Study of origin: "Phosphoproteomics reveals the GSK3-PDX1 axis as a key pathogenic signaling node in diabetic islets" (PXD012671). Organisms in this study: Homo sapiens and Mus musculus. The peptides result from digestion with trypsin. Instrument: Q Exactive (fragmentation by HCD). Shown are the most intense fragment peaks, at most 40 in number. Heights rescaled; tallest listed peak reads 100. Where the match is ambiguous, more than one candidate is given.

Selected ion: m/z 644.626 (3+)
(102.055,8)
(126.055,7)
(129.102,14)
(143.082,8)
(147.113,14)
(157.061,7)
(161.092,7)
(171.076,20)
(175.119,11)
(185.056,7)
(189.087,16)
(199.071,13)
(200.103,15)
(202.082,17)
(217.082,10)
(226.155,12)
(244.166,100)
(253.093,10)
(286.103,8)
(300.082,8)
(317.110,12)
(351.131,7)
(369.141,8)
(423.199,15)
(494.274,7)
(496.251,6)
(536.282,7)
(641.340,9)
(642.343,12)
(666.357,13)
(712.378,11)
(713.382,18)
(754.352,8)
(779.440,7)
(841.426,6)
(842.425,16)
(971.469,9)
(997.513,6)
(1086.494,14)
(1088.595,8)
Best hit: ESSTDDSNVW[Dioxidation]IGLHDPK [40%]
Precursor neutral mass: 1930.856 Da
Peak labels: 102.055: a1 | 129.102: y1-H2O | 147.113: y1 | 189.087: a2 | 199.071: b2-H2O | 217.082: b2 | 226.155: y2-H2O | 244.166: y2 | 286.103: b3-H2O | 317.110: int DSN | 423.199: int GLHD | 496.251: y4 | 666.357: y6 | 779.440: y7 | 997.513: y8